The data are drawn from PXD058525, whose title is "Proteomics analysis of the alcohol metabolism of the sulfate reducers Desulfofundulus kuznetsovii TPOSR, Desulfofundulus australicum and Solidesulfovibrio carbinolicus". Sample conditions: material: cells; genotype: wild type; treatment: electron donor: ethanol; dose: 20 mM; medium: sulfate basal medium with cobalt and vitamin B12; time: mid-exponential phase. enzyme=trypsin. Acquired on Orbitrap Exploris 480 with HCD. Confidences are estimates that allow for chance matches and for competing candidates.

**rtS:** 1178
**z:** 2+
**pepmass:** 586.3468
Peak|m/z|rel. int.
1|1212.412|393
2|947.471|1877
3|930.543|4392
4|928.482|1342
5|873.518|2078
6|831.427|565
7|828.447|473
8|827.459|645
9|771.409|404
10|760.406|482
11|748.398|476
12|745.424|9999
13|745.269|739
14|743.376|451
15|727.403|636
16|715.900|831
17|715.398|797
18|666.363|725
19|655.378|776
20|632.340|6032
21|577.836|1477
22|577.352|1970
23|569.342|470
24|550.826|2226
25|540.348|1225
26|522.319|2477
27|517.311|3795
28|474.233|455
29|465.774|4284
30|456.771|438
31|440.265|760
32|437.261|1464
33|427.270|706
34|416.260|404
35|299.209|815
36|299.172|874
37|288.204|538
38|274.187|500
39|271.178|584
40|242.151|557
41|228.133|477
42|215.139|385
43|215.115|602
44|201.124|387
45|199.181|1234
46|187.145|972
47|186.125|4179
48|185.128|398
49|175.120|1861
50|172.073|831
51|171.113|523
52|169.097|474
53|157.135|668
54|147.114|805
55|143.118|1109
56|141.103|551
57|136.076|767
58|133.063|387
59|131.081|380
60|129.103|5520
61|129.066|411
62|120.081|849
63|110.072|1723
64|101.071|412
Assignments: y1+ +R = 175.12, y4+ +ALG = 416.26, y5+ +T = 517.31, y6+ +D = 632.34, y7+ +L = 745.42, y8+ +K = 873.52, y8++ = 437.26, y9+ +G = 930.54, y9++ = 465.77, y10++ +L = 522.32, y11++ +G = 550.83, b2+ +AG = 129.07, b3+ +L = 242.15, b4+ +G = 299.17, b5+ +K = 427.27, b6+ +L = 540.35, b7+ +D = 655.38, b9+ +TA = 827.46, y2-NH3+ = 215.12, y7-H2O+ = 727.40, y9-H2O++ = 456.77, a2+ = 101.07, a4+ = 271.18, parent-NH3++ = 577.84, internal-GL-CO = 143.12, internal-AL-CO = 157.14, internal-GL = 171.11, internal-AL = 185.13, internal-GK = 186.13, internal-GLG = 228.13, internal-LGK = 299.21
First choice: AGLGKLDTALGR 0.99
Mods: none | Formula: C50H90N16O16 | Matched intensity: 66% | Cleavages seen: 10 of 11 | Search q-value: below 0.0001 | Protein match: Demethylmenaquinone methyltransferase (menG, A0A4P6HJ48) | Location: 91-102 | Neutral mass: 1170.679 Da